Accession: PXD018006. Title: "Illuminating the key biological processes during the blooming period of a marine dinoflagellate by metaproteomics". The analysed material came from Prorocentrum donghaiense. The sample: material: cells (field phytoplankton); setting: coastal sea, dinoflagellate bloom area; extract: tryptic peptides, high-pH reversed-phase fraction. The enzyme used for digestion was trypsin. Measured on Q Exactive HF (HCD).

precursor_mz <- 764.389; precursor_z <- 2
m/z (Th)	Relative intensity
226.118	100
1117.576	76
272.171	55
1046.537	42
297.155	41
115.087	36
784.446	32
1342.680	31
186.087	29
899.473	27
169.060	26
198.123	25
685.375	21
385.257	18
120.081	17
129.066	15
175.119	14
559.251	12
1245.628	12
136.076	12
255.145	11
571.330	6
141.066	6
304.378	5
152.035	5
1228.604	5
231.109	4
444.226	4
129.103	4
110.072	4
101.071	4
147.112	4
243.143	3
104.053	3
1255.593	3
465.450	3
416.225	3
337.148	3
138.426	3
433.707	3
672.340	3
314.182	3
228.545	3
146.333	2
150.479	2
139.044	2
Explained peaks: 101.071 is Q immonium, 120.081 is F immonium, 169.060 is b2-NH3+, 175.119 is y1+, 186.087 is b2+, 198.123 is internal QP-CO, 226.118 is internal QP, 255.145 is a3+, 272.171 is y2+, 297.155 is internal PQA, 385.257 is y3+, 559.251 is internal PQAFD, 571.330 is y4+, 685.375 is y5+, 784.446 is y6+, 899.473 is y7+, 1046.537 is y8+, 1117.576 is y9+, 1228.604 is y10-NH3+, 1245.628 is y10+, 1342.680 is y11+
Call: GQPQAFDVNWLPR
Posterior probability: 99%
Calculated monoisotopic mass: 1526.7630 Da
Matched intensity: 81%
Backbone bonds with an ion: 11 of 12
Source protein: CSD domain-containing protein (PCOR1329_LOCUS82521, A0ABN9Y8U1)
Position in protein: 112-124